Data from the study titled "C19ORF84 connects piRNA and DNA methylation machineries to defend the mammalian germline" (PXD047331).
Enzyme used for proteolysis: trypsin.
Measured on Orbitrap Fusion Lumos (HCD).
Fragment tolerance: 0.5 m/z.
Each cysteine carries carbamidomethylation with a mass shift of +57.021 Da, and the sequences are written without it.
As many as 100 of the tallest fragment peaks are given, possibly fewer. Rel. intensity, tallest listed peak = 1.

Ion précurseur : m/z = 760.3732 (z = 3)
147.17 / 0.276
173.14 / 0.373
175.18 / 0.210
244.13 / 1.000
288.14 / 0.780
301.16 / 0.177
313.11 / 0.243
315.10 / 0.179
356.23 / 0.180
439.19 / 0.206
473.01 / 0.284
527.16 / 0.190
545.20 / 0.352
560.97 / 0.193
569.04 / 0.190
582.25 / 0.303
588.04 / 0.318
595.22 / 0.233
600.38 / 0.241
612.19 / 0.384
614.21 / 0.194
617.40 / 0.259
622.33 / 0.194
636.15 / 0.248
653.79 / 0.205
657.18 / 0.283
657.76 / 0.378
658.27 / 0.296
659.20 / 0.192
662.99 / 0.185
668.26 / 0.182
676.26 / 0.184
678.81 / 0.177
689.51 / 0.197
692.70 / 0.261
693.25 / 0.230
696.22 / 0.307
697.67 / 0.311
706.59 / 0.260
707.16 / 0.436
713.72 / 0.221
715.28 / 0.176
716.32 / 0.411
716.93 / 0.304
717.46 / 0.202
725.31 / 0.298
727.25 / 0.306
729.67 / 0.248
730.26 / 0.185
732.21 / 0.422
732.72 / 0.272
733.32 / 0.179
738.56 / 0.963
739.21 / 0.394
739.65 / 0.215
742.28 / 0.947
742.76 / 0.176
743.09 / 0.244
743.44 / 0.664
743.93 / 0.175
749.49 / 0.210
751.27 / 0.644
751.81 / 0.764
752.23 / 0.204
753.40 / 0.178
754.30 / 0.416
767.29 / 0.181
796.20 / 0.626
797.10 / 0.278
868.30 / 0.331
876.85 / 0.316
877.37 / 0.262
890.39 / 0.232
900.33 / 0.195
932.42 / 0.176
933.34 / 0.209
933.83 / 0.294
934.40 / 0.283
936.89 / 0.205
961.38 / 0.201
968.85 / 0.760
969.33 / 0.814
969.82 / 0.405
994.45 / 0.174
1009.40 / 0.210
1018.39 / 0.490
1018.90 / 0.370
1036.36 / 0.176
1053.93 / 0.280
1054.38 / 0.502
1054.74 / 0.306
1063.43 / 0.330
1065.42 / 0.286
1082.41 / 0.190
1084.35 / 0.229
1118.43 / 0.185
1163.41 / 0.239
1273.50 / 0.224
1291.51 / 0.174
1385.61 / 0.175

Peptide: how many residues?
Peptide length = 21 residues.

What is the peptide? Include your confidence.
TAAVALQEEREDAVALCSM[Oxidation]AK
Estimated probability: 99%

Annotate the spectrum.
147.17 → y1
173.14 → b2
244.13 → b3
527.16 → b6
595.22 → y5-NH3
612.19 → y5
657.76 → b12(2+)
692.70 → b13(2+)
725.31 → y6
742.28 → b14(2+)
754.30 → p-H2O(3+)
767.29 → b8-NH3
796.20 → y7
797.10 → y7+i
876.85 → y15(2+)
933.83 → y16(2+)
969.33 → y17(2+)
1018.39 → y18(2+)
1054.38 → y19(2+)